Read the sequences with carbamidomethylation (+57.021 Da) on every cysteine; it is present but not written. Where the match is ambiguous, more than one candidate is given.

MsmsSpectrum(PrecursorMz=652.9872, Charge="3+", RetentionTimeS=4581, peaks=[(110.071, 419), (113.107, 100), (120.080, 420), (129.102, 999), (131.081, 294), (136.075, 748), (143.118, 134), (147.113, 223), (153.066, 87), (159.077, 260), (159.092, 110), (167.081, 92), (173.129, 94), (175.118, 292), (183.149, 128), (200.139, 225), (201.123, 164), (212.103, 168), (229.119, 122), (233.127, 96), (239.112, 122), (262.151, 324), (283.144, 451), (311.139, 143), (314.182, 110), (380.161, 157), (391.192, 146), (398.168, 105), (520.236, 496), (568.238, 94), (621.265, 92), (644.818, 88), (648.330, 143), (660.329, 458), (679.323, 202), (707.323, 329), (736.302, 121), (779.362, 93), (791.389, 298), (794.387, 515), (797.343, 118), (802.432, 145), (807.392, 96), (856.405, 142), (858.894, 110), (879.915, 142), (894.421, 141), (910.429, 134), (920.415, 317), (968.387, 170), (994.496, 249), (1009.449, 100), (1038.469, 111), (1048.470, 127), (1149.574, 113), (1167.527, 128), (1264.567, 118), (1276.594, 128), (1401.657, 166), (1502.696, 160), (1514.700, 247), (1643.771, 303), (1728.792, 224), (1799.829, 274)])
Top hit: AKNPYEEADHNSLAEIR, 0.90
Intensity explained: 16% | Cleavages seen: 4 of 16 | Source protein: Alpha-1,6-mannosylglycoprotein 6-beta-N-acetylglucosaminyltransferase A (MGAT5, Q09328) | Measured neutral mass: 1955.940 Da | Order taken from the database: A1-K2, P4-H10, N11-I16
Assigned peaks: imm. H 110.071, imm. Y 136.075, y1 175.118, b2 200.139, b3 314.182, y7 802.432, y14 1643.771

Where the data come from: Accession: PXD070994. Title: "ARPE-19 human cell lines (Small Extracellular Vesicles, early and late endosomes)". Material from Homo sapiens was analysed. Sample details: strain: ARPE-19; material: late endosomes; genotype: wild type. The digest was prepared with trypsin. Analysis was carried out on Q Exactive HF.